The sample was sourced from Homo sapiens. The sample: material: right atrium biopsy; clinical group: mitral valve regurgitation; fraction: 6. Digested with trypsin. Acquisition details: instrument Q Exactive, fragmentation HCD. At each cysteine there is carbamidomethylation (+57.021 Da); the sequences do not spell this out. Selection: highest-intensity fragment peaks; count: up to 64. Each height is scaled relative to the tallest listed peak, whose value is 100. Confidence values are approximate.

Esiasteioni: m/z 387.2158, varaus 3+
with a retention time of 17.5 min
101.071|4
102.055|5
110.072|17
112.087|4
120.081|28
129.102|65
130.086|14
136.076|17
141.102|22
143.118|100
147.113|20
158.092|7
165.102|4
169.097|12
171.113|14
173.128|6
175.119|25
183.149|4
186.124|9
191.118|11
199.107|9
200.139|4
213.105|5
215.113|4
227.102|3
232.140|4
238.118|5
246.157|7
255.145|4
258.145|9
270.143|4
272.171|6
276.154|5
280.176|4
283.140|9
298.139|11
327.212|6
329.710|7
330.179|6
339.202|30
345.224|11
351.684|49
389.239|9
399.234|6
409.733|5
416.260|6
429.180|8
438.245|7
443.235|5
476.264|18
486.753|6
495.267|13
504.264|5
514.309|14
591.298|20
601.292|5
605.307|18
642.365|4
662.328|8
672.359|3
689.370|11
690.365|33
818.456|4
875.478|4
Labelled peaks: 102.055 -> Imm-E, 129.102 -> y_1-18, 130.086 -> y_1-17, 143.118 -> a_2, 147.113 -> y_1, 171.113 -> b_2, 258.145 -> y_2-18, 276.154 -> y_2, 389.239 -> y_3, 399.234 -> internal NGKV, 409.733 -> y_7^2, 438.245 -> y_8^2, 486.753 -> y_9-17^2, 495.267 -> y_9^2, 504.264 -> y_4, 591.298 -> y_5, 672.359 -> y_6-18, 690.365 -> y_6, 818.456 -> y_7, 875.478 -> y_8
Putative peptide: GLNGKVSDLEK [0.99]
Modifications: none
Chemical formula: C49H86N14O18
Error: +1.0 ppm
Explained intensity: 43%
Cleavages seen: 9 of 10
Taxon: Homo sapiens
Precursor neutral mass: 1158.626 Da